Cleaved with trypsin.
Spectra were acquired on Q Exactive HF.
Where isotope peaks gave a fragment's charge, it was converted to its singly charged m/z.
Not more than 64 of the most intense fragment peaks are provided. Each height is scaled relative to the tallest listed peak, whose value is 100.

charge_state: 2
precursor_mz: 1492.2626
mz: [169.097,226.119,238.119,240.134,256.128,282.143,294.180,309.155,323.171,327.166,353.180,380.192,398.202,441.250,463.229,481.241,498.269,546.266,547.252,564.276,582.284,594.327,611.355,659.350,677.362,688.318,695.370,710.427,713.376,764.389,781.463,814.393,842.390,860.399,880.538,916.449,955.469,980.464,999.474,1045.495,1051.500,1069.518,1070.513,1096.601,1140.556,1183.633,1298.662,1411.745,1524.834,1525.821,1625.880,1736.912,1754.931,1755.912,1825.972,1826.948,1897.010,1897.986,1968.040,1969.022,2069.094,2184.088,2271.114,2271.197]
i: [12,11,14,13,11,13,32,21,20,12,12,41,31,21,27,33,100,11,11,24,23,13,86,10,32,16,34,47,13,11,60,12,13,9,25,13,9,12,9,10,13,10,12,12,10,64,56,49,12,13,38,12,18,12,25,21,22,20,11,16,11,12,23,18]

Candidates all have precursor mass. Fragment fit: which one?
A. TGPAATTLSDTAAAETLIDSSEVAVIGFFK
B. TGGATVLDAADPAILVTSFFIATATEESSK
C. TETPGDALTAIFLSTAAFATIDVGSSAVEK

A.

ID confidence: almost certain, 99%
Fragment matches: 498.27 (y4) | 611.36 (y5) | 1183.63 (y11) | 781.46 (y7) | 1298.66 (y12) | 1411.75 (y13) | 710.43 (y6) | 380.19 (b5-H2O) | 1625.88 (y15) | 695.37 (b8-H2O) | 481.24 (b6-H2O) | 294.18 (y2) | 398.20 (b5) | 880.54 (y8) | 1825.97 (y17) | 582.28 (b7-H2O) | 2271.11 (y22) | 1897.01 (y18) | 309.16 (b4-H2O) | 441.25 (y3) | 1754.93 (y16) | 238.12 (b3-H2O) | 240.13 (PAA internal) | 713.38 (b8) | 594.33 (y5-NH3) | 327.17 (b4) | 169.10 (PA internal) | 1524.83 (y14) | 2184.09 (y21) | 1096.60 (y10) | 1070.51 (b12-H2O M+1) | 1736.91 (y16-H2O) | 256.13 (b3) | 2069.09 (y20) | 226.12 (GPA internal) | 1968.04 (y19) | 1069.52 (b12-H2O) | 1140.56 (b13-H2O)